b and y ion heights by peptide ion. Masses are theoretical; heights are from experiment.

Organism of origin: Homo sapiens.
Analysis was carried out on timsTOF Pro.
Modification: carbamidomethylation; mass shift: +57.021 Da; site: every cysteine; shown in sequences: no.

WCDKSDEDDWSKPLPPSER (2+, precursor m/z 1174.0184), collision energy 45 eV
585.299 (0.419) = y5
792.298 (0.677) = b6
795.436 (0.355) = y7
1036.368 (0.903) = b8
1151.395 (1.000) = b9
1196.642 (0.871) = y10
1555.739 (0.677) = y13

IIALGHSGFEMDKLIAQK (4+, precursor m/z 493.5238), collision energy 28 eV
227.175 (0.722) = b2
275.171 (0.773) = y2
298.213 (0.412) = b3
346.208 (0.402) = y3
408.253 (0.639) = y7²⁺
459.293 (0.587) = y4
538.294 (1.000) = y9²⁺
572.377 (0.752) = y5
605.377 (0.464) = b6
611.829 (0.742) = y10²⁺
640.339 (0.814) = y11²⁺
683.855 (0.474) = y12²⁺
700.472 (0.113) = y6
752.385 (0.289) = y13²⁺
756.898 (0.516) = b14²⁺
780.896 (0.670) = y14²⁺
815.499 (0.381) = y7
837.438 (0.113) = y15²⁺
872.956 (0.237) = y16²⁺
946.539 (0.113) = y8
1075.582 (0.505) = y9
1399.704 (0.237) = b13

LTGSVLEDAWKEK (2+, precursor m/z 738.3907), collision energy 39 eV
215.139 (0.541) = b2
272.160 (0.348) = b3
276.155 (0.519) = y2
359.193 (0.415) = b4
404.250 (0.452) = y3
458.261 (1.000) = b5
571.345 (0.355) = b6
590.330 (0.296) = y4
661.367 (0.874) = y5
776.394 (0.771) = y6
815.415 (0.296) = b8
886.452 (0.319) = b9
905.436 (0.859) = y7
1018.520 (0.645) = y8
1117.589 (0.193) = y9
1204.621 (0.622) = y10
1261.642 (0.393) = y11
1362.690 (0.437) = y12

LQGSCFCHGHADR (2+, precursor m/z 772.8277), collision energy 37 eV
299.171 (0.388) = b3
361.183 (1.000) = y3
498.242 (0.362) = y4
555.263 (0.302) = y5
692.322 (0.371) = y6
852.353 (0.405) = y7
999.421 (0.328) = y8
1159.452 (0.276) = y9
1246.484 (0.112) = y10
1303.505 (0.207) = y11
1370.536 (0.086) = b12

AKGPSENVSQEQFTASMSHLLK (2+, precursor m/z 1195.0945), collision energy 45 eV
373.281 (0.421) = y3
510.340 (0.772) = y4
783.400 (0.228) = b8
987.529 (1.000) = y9
1127.533 (0.790) = b11

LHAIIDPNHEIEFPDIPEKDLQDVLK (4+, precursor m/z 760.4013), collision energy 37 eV
251.150 (1.000) = b2
260.197 (0.096) = y2
322.187 (0.702) = b3
359.265 (0.558) = y3
435.271 (0.461) = b4
474.292 (0.240) = y4
479.782 (0.385) = y8²⁺
548.355 (0.115) = b5
570.793 (0.221) = b10²⁺
592.830 (0.567) = y10²⁺
602.351 (0.240) = y5
627.336 (0.510) = b11²⁺
649.372 (0.394) = y11²⁺
663.382 (0.336) = b6
691.857 (0.394) = b12²⁺
715.435 (0.385) = y6
755.412 (0.548) = y13²⁺
760.435 (0.500) = b7
765.391 (0.894) = b13²⁺
828.946 (0.106) = y14²⁺
830.462 (0.096) = y7
871.431 (0.558) = b15²⁺
893.467 (0.106) = y15²⁺
950.009 (0.375) = y16²⁺
958.557 (0.586) = y8
1011.537 (0.269) = b9
1083.060 (0.510) = y18²⁺
1087.599 (0.375) = y9
1184.652 (0.202) = y10
1382.706 (0.096) = b12

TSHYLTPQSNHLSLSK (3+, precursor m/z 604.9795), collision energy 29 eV
326.146 (0.855) = b3
434.261 (0.652) = y4
489.209 (0.159) = b4
547.345 (0.319) = y5
555.799 (0.449) = y10²⁺
602.293 (0.145) = b5
606.323 (1.000) = y11²⁺
733.855 (0.551) = b13²⁺
744.396 (0.391) = y13²⁺
798.447 (0.145) = y7
856.442 (0.449) = y15²⁺
885.479 (0.362) = y8
1110.590 (0.145) = y10

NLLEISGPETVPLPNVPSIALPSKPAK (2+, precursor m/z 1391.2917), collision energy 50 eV
218.150 (0.841) = y2
341.218 (0.397) = b3
470.261 (0.698) = b4
627.382 (0.444) = y6
670.377 (0.333) = b6
727.398 (1.000) = b7
740.466 (0.365) = y7
811.504 (0.540) = y8
1108.672 (0.349) = y11
1153.610 (0.492) = b11

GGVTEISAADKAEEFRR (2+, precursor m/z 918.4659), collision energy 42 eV
444.209 (0.271) = b5
557.293 (1.000) = b6
607.331 (0.471) = y4
644.325 (0.718) = b7
786.399 (0.259) = b9
901.426 (0.129) = b10
935.506 (0.318) = y7
1279.639 (0.494) = y11

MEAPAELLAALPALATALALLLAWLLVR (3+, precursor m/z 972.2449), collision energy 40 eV
274.187 (0.437) = y2
332.127 (0.296) = b3
387.271 (0.887) = y3
500.355 (0.774) = y4
629.260 (0.873) = b6
686.435 (0.662) = y5
757.472 (0.817) = y6
870.556 (0.310) = y7
926.465 (0.296) = b9
983.640 (0.141) = y8
997.502 (0.676) = b10
1096.724 (0.141) = y9
1110.586 (0.479) = b11
1280.845 (1.000) = y11

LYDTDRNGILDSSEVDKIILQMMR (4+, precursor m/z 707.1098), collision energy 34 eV
277.155 (0.532) = b2
306.159 (0.444) = y2
392.182 (0.167) = b3
437.200 (0.190) = y3
468.215 (0.325) = b8²⁺
493.229 (0.357) = b4
516.806 (0.460) = y8²⁺
524.757 (0.802) = b9²⁺
565.258 (1.000) = y4
574.320 (0.159) = y9²⁺
623.854 (0.690) = y10²⁺
678.343 (0.428) = y5
682.328 (0.373) = b12²⁺
688.375 (0.341) = y11²⁺
731.891 (0.413) = y12²⁺
775.407 (0.325) = y13²⁺
791.427 (0.707) = y6
832.921 (0.405) = y14²⁺
878.400 (0.182) = b7
889.463 (0.580) = y15²⁺
904.511 (0.206) = y7
935.422 (0.548) = b8
961.461 (0.294) = b17²⁺
1018.003 (0.405) = b18²⁺
1032.606 (0.365) = y8
1048.506 (0.437) = b9
1147.633 (0.159) = y9
1161.590 (0.182) = b10
1246.701 (0.325) = y10
1549.808 (0.524) = y13

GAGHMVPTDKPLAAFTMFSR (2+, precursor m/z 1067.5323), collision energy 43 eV
323.146 (0.284) = b4
409.219 (0.265) = y3
454.187 (1.000) = b5
540.260 (0.098) = y4
553.255 (0.961) = b6
641.308 (0.333) = y5
751.356 (0.765) = b8
859.413 (0.304) = y7
866.383 (0.490) = b9
994.477 (0.206) = b10
1140.587 (0.588) = y10
1268.682 (0.098) = y11

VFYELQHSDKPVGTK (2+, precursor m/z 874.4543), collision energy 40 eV
247.144 (0.595) = b2
305.182 (0.714) = y3
404.250 (0.322) = y4
410.207 (0.250) = b3
501.303 (0.548) = y5
539.250 (0.631) = b4
629.398 (0.405) = y6
652.334 (0.679) = b5
744.425 (0.238) = y7
780.393 (0.286) = b6
831.457 (0.143) = y8
917.452 (0.464) = b7
968.516 (1.000) = y9
1004.484 (0.488) = b8
1096.575 (0.464) = y10
1119.510 (0.428) = b9
1209.659 (0.131) = y11
1247.605 (0.119) = b10
1338.701 (0.119) = y12
1443.727 (0.464) = b12
1501.765 (0.131) = y13